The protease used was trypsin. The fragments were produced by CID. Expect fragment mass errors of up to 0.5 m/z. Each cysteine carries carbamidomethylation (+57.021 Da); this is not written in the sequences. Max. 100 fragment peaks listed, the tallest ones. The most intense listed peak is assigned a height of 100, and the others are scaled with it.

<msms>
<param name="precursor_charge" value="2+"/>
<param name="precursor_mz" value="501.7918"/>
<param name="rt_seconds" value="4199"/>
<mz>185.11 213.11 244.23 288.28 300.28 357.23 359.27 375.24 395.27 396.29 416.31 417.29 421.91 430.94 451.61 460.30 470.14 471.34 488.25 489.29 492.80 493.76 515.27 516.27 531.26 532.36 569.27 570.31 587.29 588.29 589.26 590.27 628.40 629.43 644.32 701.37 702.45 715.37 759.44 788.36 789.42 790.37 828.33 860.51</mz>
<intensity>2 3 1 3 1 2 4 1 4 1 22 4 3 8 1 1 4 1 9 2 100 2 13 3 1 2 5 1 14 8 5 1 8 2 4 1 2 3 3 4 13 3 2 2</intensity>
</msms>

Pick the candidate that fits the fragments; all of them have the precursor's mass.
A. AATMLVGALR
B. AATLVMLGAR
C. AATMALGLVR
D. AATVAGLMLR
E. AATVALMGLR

A, that is, AATMLVGALR. Count the b and y ions that match: 15 for A, 8 for B, 7 for C, 10 for D and 8 for E.

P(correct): 99%
Peak annotations: 492.80 (p-H2O^2+) | 416.31 (y4) | 587.29 (b6) | 515.27 (y5) | 488.25 (b5) | 430.94 (y8^2+) | 628.40 (y6) | 569.27 (b6-H2O) | 470.14 (b5-H2O) | 644.32 (b7) | 359.27 (y3) | 417.29 (y4 isotope) | 715.37 (b8) | 288.28 (y2) | 759.44 (y7) | 516.27 (y5 isotope) | 629.43 (y6 isotope) | 860.51 (y8) | 828.33 (b9) | 489.29 (b5 isotope) | 570.31 (b6-H2O isotope) | 471.34 (b5-H2O isotope)